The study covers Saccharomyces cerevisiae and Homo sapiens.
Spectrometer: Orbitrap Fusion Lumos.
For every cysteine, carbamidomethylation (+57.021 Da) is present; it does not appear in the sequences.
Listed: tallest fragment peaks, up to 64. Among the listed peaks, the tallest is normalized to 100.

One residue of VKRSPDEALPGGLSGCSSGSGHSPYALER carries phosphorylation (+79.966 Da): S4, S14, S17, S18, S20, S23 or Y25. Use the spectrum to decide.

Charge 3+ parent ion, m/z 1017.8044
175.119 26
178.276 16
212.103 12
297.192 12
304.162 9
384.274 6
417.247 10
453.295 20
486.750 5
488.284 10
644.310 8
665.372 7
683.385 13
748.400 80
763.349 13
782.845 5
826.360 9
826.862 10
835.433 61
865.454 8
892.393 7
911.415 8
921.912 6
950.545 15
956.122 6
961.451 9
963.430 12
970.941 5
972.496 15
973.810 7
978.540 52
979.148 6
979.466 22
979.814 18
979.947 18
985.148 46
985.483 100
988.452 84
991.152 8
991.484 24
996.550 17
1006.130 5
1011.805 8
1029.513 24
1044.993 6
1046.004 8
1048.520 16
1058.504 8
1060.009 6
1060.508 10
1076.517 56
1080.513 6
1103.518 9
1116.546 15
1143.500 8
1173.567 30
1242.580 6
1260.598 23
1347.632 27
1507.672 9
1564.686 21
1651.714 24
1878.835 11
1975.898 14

The answer is S4, corresponding to VKRS[Phospho]PDEALPGGLSGCSSGSGHSPYALER. The ion evidence from y20++ at 988.452, b9 at 1076.517 and y16 at 1651.714 matches a modified S4 and not a modification on S14. Ion(s) y20++ at 988.452, b9 at 1076.517 and y13 at 1347.632: match for S4, no match for S17. When tested against y20++ at 988.452, b9 at 1076.517 and y13 at 1347.632, the placement at S4 holds and the placement at S18 does not.

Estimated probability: 0.99
Peak annotations: 175.119 is y1, 212.103 is int PGG, 304.162 is y2, 384.274 is b3, 417.247 is y3, 453.295 is b4-H3PO4, 486.750 is y8++, 488.284 is y4, 644.310 is b12++, 665.372 is b6-H3PO4, 748.400 is y6, 763.349 is b6, 782.845 is y15++, 826.360 is y16++, 826.862 is y16++ iso1, 835.433 is y7, 865.454 is b8-H3PO4, 892.393 is b7, 911.415 is y18++, 963.430 is b8, 972.496 is y8, 978.540 is b9-H3PO4, 979.947 is y20-NH3++, 985.148 is precursor-H3PO4+++, 985.483 is precursor-H3PO4+++ iso1, 988.452 is y20++, 991.484 is b21-H3PO4++, 1011.805 is precursor-H2O+++, 1029.513 is y9, 1044.993 is y21++, 1048.520 is a9, 1058.504 is b9-H2O, 1060.009 is b22-H3PO4++, 1060.508 is b22-H3PO4++ iso1, 1076.517 is b9, 1080.513 is y22++, 1103.518 is b23-H3PO4++, 1116.546 is y10, 1143.500 is b23-H2O++, 1173.567 is b10, 1242.580 is y12-H2O, 1260.598 is y12, 1347.632 is y13, 1507.672 is y14, 1564.686 is y15, 1651.714 is y16, 1878.835 is b18, 1975.898 is y20